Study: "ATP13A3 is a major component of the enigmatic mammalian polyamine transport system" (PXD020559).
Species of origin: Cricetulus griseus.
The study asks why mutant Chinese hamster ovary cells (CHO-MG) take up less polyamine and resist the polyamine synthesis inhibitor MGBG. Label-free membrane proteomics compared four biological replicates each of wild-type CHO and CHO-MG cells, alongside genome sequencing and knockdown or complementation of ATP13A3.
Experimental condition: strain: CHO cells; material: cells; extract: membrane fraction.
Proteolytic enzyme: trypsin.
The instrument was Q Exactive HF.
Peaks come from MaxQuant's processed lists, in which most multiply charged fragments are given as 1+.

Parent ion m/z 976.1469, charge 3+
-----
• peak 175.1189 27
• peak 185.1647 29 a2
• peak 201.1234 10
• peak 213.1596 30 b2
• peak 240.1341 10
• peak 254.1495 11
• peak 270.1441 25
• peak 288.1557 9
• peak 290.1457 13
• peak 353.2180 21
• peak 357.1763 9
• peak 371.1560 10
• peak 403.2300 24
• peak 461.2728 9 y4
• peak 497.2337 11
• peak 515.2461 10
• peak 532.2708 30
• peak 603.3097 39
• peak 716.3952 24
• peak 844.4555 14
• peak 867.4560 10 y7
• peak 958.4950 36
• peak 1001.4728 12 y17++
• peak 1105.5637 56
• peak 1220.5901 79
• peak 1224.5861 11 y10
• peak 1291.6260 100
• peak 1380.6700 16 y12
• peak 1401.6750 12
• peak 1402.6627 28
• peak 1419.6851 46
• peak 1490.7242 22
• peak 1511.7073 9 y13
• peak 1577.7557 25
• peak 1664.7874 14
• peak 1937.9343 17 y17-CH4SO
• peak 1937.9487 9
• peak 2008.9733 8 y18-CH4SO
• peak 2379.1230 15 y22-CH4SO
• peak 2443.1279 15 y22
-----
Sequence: VIISAPSADAPM(ox)FVMGVNQDKYDNSLK - leaning, 80%; alternatively VIISAPSADAPMFVM(ox)GVNQDKYDNSLK - doubtful, 10%
Precursor neutral mass: 2925.419 Da